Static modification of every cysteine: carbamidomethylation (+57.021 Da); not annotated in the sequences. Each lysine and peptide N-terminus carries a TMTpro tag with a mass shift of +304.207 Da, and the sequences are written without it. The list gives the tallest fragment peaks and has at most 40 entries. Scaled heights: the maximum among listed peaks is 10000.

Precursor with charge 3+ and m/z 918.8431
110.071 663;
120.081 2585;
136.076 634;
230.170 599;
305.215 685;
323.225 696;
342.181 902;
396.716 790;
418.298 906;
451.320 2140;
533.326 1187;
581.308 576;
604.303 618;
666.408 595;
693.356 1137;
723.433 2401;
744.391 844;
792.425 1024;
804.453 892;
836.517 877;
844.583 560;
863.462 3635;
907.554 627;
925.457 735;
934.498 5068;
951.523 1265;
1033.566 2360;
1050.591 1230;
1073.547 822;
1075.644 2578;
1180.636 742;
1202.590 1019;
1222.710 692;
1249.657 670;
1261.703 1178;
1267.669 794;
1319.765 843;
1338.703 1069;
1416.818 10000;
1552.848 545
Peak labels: 451.320 = y1+ +K, 666.408 = y3+ +SQ, 723.433 = y4+ +G, 836.517 = y5+ +I, 907.554 = y6+ +A, 1075.644 = y8+ +PA, 1222.710 = y9+ +F, 1319.765 = y10+ +P, 1416.818 = y11+ +P, 418.298 = b1+ +I, 533.326 = b2+ +N[Deamidated], 693.356 = b3+ +C, 792.425 = b4+ +V, 863.462 = b5+ +A, 934.498 = b6+ +A, 1033.566 = b7+ +V, 1180.636 = b8+ +F, 1267.669 = b9+ +S, 1338.703 = b10+ +A, 1249.657 = b9-H2O+, 342.181 = internal PPF, 581.308 = internal PPFPAA, 120.081 = F immonium, 305.215 = tag ion
Top hit: IN[Deamidated]CVAAVFSAPPFPAAIGSQK, very strong, 99%
Mods: deamidation on N2
Chemical formula: C114[13C]14H202N26[15N]4O34S
Precursor error: +0.1 ppm
Intensity explained: 77%
Cleavages seen: 18 of 20
Protein: Pleckstrin and Sec7 domain containing 3 (Psd3, A0A8I5Y8H6)
Taxon: Rattus norvegicus
Precursor neutral mass: 2753.507 Da
Stretches of unproven order: P14-A15, S19-Q20

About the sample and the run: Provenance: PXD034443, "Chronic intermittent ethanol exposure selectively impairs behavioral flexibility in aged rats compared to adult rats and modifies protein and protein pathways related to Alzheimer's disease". The biological material was derived from Rattus norvegicus. Sample details: material: hippocampus; time: young adult (8 weeks old at start); tmt mix: ethanol gavage and water gavage rats; fraction: 16. Enzymatic digestion was performed using trypsin. These spectra were measured on Q Exactive HF.